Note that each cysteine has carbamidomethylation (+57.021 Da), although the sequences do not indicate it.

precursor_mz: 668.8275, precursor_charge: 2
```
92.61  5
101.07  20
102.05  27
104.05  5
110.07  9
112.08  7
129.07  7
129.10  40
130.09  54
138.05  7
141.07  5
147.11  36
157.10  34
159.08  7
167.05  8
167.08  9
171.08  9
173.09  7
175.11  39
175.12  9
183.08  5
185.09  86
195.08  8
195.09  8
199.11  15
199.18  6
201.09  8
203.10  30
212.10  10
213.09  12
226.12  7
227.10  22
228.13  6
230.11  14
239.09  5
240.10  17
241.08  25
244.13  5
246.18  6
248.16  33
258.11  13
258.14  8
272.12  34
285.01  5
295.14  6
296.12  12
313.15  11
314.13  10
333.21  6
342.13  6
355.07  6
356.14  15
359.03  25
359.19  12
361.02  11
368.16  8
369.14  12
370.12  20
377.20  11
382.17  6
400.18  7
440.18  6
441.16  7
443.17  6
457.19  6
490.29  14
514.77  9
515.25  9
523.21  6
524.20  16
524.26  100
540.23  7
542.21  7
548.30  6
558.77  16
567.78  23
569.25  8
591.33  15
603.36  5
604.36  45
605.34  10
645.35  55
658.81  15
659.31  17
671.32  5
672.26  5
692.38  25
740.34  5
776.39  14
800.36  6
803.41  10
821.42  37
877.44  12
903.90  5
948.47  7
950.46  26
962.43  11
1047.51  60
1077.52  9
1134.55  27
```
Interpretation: TTSPEETTIETK (high, 99%)
Mods: none
Elemental formula: C55H93N13O25
Precursor error: -0.1 ppm
Matched intensity: 54%
Bonds covered: 10 of 11
Source protein: Signal transducing adaptor molecule (SH3 domain and ITAM motif) 2 (STAM2, A0A671X2I0)
Residues: 281-292
Stretches of unproven order: none
Assignments:
- 102.05: imm(E)
- 129.10: y1-H2O
- 130.09: y1-NH3
- 147.11: y1
- 175.11: a2
- 185.09: b2-H2O
- 199.11: PE-CO internal
- 203.10: b2
- 227.10: PE internal
- 248.16: y2
- 272.12: b3-H2O
- 296.12: SPE-H2O internal
- 314.13: SPE internal
- 356.14: PEE internal
- 359.19: y3-H2O
- 377.20: y3
- 443.17: SPEE internal
- 457.19: PEET internal
- 490.29: y4
- 515.25: y9-H2O 2+
- 524.26: y9 2+
- 558.77: y10-H2O 2+
- 567.78: y10 2+
- 591.33: y5
- 671.32: PEETTI internal
- 692.38: y6
- 803.41: y7-H2O
- 821.42: y7
- 950.46: y8
- 1047.51: y9
- 1134.55: y10

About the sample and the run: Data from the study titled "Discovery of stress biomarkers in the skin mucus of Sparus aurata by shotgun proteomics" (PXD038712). In terms of species, the sample is from Sparus aurata. Sample conditions: material: skin mucus; treatment: hypoxia. Digested with trypsin. The instrument in this experiment was Q Exactive.